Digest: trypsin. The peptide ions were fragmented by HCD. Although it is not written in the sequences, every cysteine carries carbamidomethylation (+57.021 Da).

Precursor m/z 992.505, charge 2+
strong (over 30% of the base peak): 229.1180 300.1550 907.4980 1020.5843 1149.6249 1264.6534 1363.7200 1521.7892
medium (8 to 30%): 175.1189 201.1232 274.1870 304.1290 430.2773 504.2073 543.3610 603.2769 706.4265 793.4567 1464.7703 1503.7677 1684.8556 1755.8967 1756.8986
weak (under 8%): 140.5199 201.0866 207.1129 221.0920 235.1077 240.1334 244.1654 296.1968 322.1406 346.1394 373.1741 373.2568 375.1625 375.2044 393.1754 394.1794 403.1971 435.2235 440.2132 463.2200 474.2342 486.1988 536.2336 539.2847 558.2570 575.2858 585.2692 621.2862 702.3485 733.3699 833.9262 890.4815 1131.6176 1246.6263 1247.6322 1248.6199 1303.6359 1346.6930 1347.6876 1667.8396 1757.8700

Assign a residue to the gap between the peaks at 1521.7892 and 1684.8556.
The peaks are 163.0664 apart, matching tyrosine (Y) with residue mass 163.0633.

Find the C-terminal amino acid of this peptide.
Residue: arginine (R).

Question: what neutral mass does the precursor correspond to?
From (m/z − 1.00728) × 2 we get 1982.995 Da.

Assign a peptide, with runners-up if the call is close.
VEAYGTVDELNSYLGVVR 99%

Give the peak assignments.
{"y1 +R": 175.1189, "y2 +V": 274.1870, "y3 +V": 373.2568, "y4 +G": 430.2773, "y5 +L": 543.3610, "y6 +Y": 706.4265, "y7 +S": 793.4567, "y8 +N": 907.4980, "y9 +L": 1020.5843, "y10 +E": 1149.6249, "y11 +D": 1264.6534, "y12 +V": 1363.7200, "y13 +T": 1464.7703, "y14 +G": 1521.7892, "y15 +Y": 1684.8556, "y16 +A": 1755.8967, "b2 +VE": 229.1180, "b3 +A": 300.1550, "b4 +Y": 463.2200, "b6 +GT": 621.2862, "y8-NH3": 890.4815, "y10-H2O": 1131.6176, "y11-NH3": 1247.6322, "y12-NH3": 1346.6930, "y14-H2O": 1503.7677, "y15-NH3": 1667.8396, "y15-H2O²⁺": 833.9262, "b6-H2O": 603.2769, "b7-H2O": 702.3485, "a2": 201.1232, "a4": 435.2235, "EA internal": 201.0866, "AY-CO internal": 207.1129, "YG internal": 221.0920, "AY internal": 235.1077, "YGT-H2O internal": 304.1290, "YGT internal": 322.1406, "GTVD internal": 373.1741, "AYGT internal": 393.1754, "y12-NH3 13C": 1347.6876, "y16 13C": 1756.8986}

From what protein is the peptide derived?
Corrinoid adenosyltransferase (B9G79_10860, A0A1Z3N985, Bdellovibrio bacteriovorus), residues 34 to 51 (other genes whose proteins hold it: 1).

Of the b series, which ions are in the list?
b2, b3, b4 and b6.